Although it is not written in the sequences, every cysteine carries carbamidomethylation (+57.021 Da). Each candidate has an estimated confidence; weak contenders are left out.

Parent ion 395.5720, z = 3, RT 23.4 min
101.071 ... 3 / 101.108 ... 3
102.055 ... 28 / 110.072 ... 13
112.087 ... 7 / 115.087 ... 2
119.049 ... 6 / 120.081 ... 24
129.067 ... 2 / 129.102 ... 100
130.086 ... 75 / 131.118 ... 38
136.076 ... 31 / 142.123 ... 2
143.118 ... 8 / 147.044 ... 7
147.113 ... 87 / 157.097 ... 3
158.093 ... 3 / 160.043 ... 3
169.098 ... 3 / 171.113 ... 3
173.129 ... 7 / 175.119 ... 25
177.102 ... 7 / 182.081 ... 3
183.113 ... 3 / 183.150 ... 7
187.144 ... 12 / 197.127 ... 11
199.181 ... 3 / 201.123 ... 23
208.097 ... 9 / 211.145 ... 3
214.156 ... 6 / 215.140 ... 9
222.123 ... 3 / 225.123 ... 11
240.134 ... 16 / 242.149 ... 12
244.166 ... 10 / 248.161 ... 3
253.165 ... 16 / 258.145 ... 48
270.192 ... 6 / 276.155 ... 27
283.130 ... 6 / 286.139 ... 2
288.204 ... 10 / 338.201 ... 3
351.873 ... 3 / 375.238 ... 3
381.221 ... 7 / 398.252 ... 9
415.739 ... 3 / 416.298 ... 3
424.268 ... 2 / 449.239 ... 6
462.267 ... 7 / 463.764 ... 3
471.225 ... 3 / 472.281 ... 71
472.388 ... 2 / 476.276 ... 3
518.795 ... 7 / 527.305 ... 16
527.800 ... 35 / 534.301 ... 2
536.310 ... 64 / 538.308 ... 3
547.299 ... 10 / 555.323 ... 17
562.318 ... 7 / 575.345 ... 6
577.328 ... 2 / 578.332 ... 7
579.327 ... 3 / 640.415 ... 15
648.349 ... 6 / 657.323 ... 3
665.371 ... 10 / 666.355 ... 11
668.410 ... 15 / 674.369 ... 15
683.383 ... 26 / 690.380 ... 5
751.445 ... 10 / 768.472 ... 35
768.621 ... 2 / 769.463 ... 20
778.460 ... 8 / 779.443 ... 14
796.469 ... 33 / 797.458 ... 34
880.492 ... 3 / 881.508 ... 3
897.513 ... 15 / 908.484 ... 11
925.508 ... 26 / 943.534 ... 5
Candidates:
1. IQLRPTSIEK | 99%
Modifications: none; Chemical formula: C52H93N15O16; Intensity explained: 52%; Measured neutral mass: 1183.694 Da; Order not shown by the fragments: P5-T6
Fragment matches: 129.102: y1-H2O; 147.113: y1; 130.086: y1-NH3; 472.281: y8++; 536.310: y9++; 258.145: y2-H2O; 768.472: a7; 527.800: y9-NH3++; 796.469: b7; 102.055: E immonium; 276.155: y2; 527.305: y9-H2O++; 674.369: y6; 779.443: b7-NH3; 242.149: b2; 225.123: b2-NH3; 398.252: QLR internal; 778.460: b7-H2O; 112.087: R-NH3 immonium; 214.156: a2; 415.739: y7++; 476.276: y4; 101.108: K immonium; 463.764: y8-NH3++; 101.071: Q immonium; 286.139: PTS internal

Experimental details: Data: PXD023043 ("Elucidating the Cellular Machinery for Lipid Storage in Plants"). Sample: Nicotiana benthamiana. Leaf lysate GFP-Trap affinity capture, SDS elution, stacking-gel concentration, reduction/alkylation, in-gel trypsin digestion; nanoLC (EASY-nLC 1000, PepMap C18) MS/MS on Q Exactive. The sample: material: leaf GFP affinity capture eluate; extract: GFP-Trap pull-down, in-gel trypsin digest. Peptides were generated by digestion with trypsin. Instrument used: Q Exactive.